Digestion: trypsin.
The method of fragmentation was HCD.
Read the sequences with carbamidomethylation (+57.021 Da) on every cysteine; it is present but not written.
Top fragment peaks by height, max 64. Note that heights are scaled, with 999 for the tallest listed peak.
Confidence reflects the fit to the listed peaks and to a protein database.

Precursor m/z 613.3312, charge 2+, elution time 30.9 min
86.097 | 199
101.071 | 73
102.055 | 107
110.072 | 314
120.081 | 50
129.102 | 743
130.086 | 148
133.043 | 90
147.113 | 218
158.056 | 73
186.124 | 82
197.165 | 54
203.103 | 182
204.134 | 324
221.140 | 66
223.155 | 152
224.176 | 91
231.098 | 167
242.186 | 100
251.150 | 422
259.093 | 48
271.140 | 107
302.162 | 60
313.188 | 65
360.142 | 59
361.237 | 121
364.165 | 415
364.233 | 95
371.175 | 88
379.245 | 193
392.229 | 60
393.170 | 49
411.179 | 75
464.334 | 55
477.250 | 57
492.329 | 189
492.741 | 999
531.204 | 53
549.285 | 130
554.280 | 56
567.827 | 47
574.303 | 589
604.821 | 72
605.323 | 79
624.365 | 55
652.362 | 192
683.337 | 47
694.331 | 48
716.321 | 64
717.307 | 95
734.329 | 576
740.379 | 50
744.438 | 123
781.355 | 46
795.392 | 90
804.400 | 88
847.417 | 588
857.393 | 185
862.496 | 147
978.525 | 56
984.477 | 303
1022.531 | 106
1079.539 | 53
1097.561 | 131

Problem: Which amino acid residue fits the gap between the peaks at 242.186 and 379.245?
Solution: A difference of 137.059 is observed; it matches histidine (H), residue mass 137.059.

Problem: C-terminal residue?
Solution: K = lysine.

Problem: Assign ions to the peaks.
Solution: y1 (147.113); y2 (204.134); y3 (364.165); y4 (477.250); y5 (574.303); y6 (734.329); y7 (847.417); y8 (984.477); y8++ (492.741); y9 (1097.561); y9++ (549.285); b2 (242.186); b3 (379.245); b4 (492.329); b5 (652.362); b7 (862.496); b8 (1022.531); y1-H2O (129.102); y1-NH3 (130.086); y2-H2O (186.124); y6-NH3 (717.307); b2-H2O (224.176); b3-H2O (361.237); a4 (464.334); a5 (624.365); prec-NH3++ (604.821); int LH-CO (223.155); int LH (251.150); int LHL (364.233); int LCP (371.175); int HLC (411.179); int CPLC (531.204); immonium L/I (86.097); immonium H (110.072); immonium C(cam) (133.043); prec-NH3++ isotope (605.323)

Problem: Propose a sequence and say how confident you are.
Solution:
1. KLHLCPLCGK [0.99]

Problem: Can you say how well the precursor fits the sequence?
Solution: theoretical_mz=613.3308; error=+0.6 ppm.

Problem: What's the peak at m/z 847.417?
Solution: The peak at m/z 847.417 comes from y7, that is, the last 7 residues (LCPLCGK), charge 1+.

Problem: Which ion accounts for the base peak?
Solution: What appears at m/z 492.741 is y8++, namely the last 8 residues (HLCPLCGK), charge 2+.

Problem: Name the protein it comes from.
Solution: Zinc finger protein 263 (ZNF263, O14978), residues 376 to 385.